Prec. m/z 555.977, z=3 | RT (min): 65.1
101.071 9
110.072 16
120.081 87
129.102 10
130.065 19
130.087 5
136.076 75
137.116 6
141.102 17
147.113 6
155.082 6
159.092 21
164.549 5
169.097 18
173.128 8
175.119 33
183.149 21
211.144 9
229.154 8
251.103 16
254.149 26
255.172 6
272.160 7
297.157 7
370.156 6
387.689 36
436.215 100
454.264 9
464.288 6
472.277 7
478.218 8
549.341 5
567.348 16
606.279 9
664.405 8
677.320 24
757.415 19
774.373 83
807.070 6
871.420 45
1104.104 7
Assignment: LGTLSLPLPPAQTSDR
How sure: 99%
Close rivals: none found
Modifications: none
Calculated mass: 1664.9097 Da
Intensity explained: 59%
Backbone bonds with an ion: 8 of 15
Protein: DNA-directed RNA polymerase I subunit RPA49 (POLR1E, Q9GZS1)
Protein positions: 396-411
Protein's organism: Homo sapiens
Order taken from the database: L1-T3, L4-S5, L6-L8, T13-D15
Fragment ions: 175.119 -> y1 | 478.218 -> y4 | 606.279 -> y5 | 677.320 -> y6 | 774.373 -> y7 | 387.689 -> y7 2+ | 871.420 -> y8 | 436.215 -> y8 2+ | 272.160 -> b3 | 472.277 -> b5 | 254.149 -> b3-H2O | 454.264 -> b5-H2O | 567.348 -> b6-H2O | 664.405 -> b7-H2O | 141.102 -> PA-CO internal | 169.097 -> PA internal | 183.149 -> LP-CO internal | 211.144 -> LP internal | 297.157 -> PAQ internal | 101.071 -> imm. Q

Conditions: Organism of origin: Homo sapiens. Sample details: strain: HEK293T; material: nuclear extract pull-down; extract: mononucleosome pull-down, in-gel digest; bait: H2AK119ub1 mononucleosome and unmodified H2A mononucleosome mixed. Digested with trypsin. Instrument used: Q Exactive. Fragmentation used: HCD.